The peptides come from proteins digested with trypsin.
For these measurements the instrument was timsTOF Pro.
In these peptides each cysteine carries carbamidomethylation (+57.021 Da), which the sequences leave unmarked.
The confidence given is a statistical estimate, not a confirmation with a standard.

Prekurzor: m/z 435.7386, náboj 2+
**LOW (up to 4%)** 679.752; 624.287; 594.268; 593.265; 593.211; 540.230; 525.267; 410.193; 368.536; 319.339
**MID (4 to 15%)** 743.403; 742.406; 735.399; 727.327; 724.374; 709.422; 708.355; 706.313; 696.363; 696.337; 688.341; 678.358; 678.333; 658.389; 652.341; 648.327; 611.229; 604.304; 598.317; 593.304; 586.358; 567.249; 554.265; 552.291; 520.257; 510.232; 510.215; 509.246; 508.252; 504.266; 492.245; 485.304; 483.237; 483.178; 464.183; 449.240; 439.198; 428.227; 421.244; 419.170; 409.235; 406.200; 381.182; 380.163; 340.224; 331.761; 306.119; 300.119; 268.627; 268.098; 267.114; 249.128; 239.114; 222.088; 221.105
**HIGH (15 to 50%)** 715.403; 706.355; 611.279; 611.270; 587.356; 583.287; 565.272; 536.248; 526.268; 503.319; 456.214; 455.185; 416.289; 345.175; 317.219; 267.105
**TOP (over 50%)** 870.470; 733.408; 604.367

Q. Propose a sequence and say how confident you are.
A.
  HETSVGLK - 99%

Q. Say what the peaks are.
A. 317.22 is y(3), 416.29 is y(4), 503.32 is y(5), 604.37 is y(6), 733.41 is y(7), 267.11 is b(2), 455.19 is b(4), 554.27 is b(5), 611.28 is b(6), 724.37 is b(7), 485.30 is y(5)-18, 586.36 is y(6)-18, 715.40 is y(7)-18, 536.25 is b(5)-18, 268.63 is b(5)-18^2, 593.27 is b(6)-18, 706.36 is b(7)-18, 239.11 is a(2), 583.29 is a(6), 696.36 is a(7), 870.47 is prec, 345.18 is internal TSVG